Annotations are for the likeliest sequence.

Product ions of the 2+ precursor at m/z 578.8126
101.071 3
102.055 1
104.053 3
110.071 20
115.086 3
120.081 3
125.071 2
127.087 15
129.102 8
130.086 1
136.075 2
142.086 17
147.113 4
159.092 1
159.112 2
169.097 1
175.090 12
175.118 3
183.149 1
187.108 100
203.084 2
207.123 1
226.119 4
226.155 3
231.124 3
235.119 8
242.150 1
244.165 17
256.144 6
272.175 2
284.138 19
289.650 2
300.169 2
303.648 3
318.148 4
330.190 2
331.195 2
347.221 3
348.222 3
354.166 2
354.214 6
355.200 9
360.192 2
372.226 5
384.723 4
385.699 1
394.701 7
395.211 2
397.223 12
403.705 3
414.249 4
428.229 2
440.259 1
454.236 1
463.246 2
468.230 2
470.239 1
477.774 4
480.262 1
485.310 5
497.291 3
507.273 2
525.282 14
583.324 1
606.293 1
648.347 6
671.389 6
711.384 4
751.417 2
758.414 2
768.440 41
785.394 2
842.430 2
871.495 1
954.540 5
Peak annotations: 147.113 = y1 +K, 244.165 = y2 +P, 372.226 = y3 +Q, 485.310 = y4 +I, 671.389 = y5 +W, 768.440 = y6 +P, 384.723 = y6++, 954.540 = y7 +K[+58.0055], 477.774 = y7++, 203.084 = b2 +AM, 785.394 = b6, 129.102 = y1-H2O, 130.086 = y1-NH3, 226.155 = y2-H2O, 354.214 = y3-H2O, 355.200 = y3-NH3, 751.417 = y6-NH3, 468.230 = b4-H2O, 175.090 = a2, 397.223 = internal-PWI, 428.229 = internal-WIQ, 470.239 = internal-K[+58.0055]PW, 525.282 = internal-PWIQ, 583.324 = internal-K[+58.0055]PWI, 101.071 = immonium Q, 104.053 = immonium M, 159.092 = immonium W
Proposed sequence: AMK[+58.0055]PWIQPK
Confidence in the match: 0.75
Observed mass: 1155.611 Da

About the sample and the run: Species of origin: Homo sapiens. Sample conditions: material: ancient tooth. Peptides were generated by digestion with trypsin. The data come from Orbitrap Exploris 480.